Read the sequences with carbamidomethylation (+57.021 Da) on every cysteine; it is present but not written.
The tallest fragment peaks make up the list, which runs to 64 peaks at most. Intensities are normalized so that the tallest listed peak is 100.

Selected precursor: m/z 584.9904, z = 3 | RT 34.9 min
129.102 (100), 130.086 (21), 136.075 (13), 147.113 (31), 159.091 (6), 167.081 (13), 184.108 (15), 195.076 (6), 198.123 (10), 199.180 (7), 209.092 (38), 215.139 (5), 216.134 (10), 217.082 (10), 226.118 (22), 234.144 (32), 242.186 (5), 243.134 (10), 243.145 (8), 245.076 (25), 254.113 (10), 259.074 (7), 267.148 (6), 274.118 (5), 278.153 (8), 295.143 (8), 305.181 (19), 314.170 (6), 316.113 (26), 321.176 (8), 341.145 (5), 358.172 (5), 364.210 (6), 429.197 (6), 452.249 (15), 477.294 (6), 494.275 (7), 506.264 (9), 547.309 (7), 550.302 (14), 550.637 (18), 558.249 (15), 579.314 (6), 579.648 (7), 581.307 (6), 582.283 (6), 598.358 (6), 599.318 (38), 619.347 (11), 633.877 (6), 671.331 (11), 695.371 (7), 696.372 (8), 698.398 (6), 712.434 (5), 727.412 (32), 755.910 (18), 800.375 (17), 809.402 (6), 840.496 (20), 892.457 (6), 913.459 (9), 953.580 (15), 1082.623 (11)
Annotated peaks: no assignments
Plausible peptides: unidentified

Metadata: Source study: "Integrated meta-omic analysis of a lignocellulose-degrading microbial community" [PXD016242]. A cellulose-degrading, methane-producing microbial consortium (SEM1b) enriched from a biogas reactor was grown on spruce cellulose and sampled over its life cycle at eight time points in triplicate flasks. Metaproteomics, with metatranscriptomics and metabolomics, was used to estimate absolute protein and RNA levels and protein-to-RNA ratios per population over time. Conditions of this sample: organism: SEM1b microbial consortium (Ruminiclostridium thermocellum, Coprothermobacter proteolyticus, Methanothermobacter thermautotrophicus and others); material: cells from culture; medium: spruce cellulose medium; time: 18 h. Enzymatic digestion was performed using trypsin. The measurements used Q Exactive as the mass spectrometer and HCD for fragmentation.